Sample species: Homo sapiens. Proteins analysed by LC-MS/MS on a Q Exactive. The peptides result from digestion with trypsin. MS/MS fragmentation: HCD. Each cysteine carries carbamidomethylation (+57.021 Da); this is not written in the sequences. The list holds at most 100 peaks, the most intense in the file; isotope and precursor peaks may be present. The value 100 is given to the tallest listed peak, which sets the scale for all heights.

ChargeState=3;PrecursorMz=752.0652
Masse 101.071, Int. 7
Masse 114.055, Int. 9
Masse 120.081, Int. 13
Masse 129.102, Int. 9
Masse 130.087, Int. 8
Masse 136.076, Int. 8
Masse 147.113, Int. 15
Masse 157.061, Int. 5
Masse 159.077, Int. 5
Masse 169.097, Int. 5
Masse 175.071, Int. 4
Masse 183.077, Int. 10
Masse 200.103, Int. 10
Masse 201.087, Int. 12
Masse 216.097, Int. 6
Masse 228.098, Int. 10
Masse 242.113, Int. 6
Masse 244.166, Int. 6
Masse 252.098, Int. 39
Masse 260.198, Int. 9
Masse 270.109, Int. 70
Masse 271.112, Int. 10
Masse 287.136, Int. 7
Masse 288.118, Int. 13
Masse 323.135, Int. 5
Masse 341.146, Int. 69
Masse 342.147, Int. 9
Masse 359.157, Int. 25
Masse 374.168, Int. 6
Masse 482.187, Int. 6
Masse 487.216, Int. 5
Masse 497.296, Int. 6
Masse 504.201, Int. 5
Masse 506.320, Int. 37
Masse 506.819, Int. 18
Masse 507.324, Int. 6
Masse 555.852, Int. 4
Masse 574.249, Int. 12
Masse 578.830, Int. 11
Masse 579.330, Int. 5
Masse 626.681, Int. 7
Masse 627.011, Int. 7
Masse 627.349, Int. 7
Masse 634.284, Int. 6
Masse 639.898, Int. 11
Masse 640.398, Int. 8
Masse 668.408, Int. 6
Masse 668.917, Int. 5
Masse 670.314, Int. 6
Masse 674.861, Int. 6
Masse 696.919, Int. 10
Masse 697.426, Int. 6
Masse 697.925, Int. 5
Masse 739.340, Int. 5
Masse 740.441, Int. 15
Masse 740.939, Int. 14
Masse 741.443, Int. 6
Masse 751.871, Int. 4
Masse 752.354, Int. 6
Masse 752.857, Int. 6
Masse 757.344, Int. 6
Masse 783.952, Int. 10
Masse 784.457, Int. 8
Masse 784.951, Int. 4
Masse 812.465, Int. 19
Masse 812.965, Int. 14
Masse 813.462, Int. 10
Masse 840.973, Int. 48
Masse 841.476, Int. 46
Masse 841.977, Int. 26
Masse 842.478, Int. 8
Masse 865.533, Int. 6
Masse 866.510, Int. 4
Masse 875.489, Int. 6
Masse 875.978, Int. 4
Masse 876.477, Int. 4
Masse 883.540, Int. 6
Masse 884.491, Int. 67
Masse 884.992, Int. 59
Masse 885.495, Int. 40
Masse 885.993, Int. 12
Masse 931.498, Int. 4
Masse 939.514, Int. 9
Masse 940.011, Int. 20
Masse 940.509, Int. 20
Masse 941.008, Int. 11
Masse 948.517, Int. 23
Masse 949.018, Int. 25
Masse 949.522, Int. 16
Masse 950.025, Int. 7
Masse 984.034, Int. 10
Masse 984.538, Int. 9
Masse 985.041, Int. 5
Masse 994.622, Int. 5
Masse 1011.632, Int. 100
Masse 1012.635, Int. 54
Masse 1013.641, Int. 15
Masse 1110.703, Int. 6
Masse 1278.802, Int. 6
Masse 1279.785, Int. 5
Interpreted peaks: 147.113: y1; 260.198: y2; 1011.632: y9; 506.320: y9^2; 1110.703: y10; 555.852: y10^2; 1278.802: y12; 639.898: y12^2; 668.408: y13^2; 696.919: y14^2; 740.441: y15^2; 783.952: y16^2; 812.465: y17^2; 840.973: y18^2; 884.491: y19^2; 948.517: y20^2; 984.034: y21^2; 114.055: b1; 201.087: b2; 288.118: b3; 359.157: b4; 487.216: b5; 574.249: b6; 129.102: y1-H2O; 130.087: y1-NH3; 875.489: y19-H2O^2; 875.978: y19-NH3^2; 939.514: y20-H2O^2; 940.011: y20-NH3^2; 183.077: b2-H2O; 270.109: b3-H2O; 341.146: b4-H2O; 157.061: internal-SS-H2O; 159.077: internal-SA; 169.097: internal-PA; 175.071: internal-SS; 200.103: internal-AQ; 216.097: internal-QS; 287.136: internal-SAQ; 374.168: internal-SSAQ; 101.071: immonium Q; 271.112: b3-H2O iso1; 342.147: b4-H2O iso1; 506.819: y9^2 iso1; 507.324: y9^2 iso2; 640.398: y12^2 iso1; 697.426: y14^2 iso1; 697.925: y14^2 iso2; 740.939: y15^2 iso1; 741.443: y15^2 iso2; 784.457: y16^2 iso1; 812.965: y17^2 iso1; 813.462: y17^2 iso2; 841.476: y18^2 iso1; 841.977: y18^2 iso2; 842.478: y18^2 iso3; 876.477: y19-NH3^2 iso1; 884.992: y19^2 iso1; 885.495: y19^2 iso2; 885.993: y19^2 iso3; 940.509: y20-NH3^2 iso1; 941.008: y20-NH3^2 iso2; 949.018: y20^2 iso1; 949.522: y20^2 iso2; 950.025: y20^2 iso3; 984.538: y21^2 iso1; 985.041: y21^2 iso2; 1012.635: y9 iso1; 1013.641: y9 iso2
Candidate peptides:
1. (ac)-ASSAQSGGSSGGPAVPTVQRGIIK (prob. 99%)
PTMs: acetylation on the N-terminus
Formula: C94H160N30O34
Error: +1.1 ppm
Bonds covered: 16 of 23
Species: Homo sapiens
Precursor neutral mass: 2253.174 Da
Residues whose order the peaks leave open: P13-A14, P16-I22